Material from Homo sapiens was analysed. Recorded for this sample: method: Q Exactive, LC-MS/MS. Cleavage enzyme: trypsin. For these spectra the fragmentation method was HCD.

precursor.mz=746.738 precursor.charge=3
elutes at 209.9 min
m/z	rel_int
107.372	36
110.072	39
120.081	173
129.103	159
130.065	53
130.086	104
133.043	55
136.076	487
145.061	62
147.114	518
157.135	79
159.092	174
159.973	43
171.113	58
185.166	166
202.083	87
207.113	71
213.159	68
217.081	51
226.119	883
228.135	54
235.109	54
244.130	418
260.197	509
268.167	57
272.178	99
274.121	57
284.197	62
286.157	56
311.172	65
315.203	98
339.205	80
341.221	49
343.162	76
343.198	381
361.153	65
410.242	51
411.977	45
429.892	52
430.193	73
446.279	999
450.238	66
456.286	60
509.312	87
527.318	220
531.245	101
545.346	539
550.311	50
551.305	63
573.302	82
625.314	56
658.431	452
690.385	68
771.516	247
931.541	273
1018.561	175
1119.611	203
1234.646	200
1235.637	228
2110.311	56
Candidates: {"GSVVLAYSGGLDTSC(cam)ILVWLK": "near certain, 99%"}
PTMs: carbamidomethylation on C15
Elemental formula: C102H164N24O30S
Source protein: Argininosuccinate synthase (ASS1, P00966)
Stretches of unproven order: G1-S2, S8-L11, T13-S14
Labelled peaks: 129.10 (y1-H2O), 130.09 (y1-NH3), 133.04 (imm C(cam)), 136.08 (imm Y), 145.06 (b2), 147.11 (y1), 159.09 (imm W), 171.11 (int. GL), 185.17 (int. VL-CO), 202.08 (int. SGG), 207.11 (int. AY-CO), 213.16 (int. VL), 217.08 (int. DT), 226.12 (b3-H2O), 228.14 (int. GGL), 235.11 (int. AY), 244.13 (b3), 260.20 (y2), 274.12 (int. C(cam)I), 284.20 (int. VLA), 286.16 (int. VW), 315.20 (a4), 343.16 (int. GGLD), 343.20 (b4), 361.15 (int. SC(cam)I), 446.28 (y3), 456.29 (b5), 509.31 (b6-H2O), 527.32 (b6), 545.35 (y4), 551.31 (y9-H2O^2), 658.43 (y5), 690.39 (b7), 771.52 (y6), 931.54 (y7), 1119.61 (y9), 1234.65 (y10)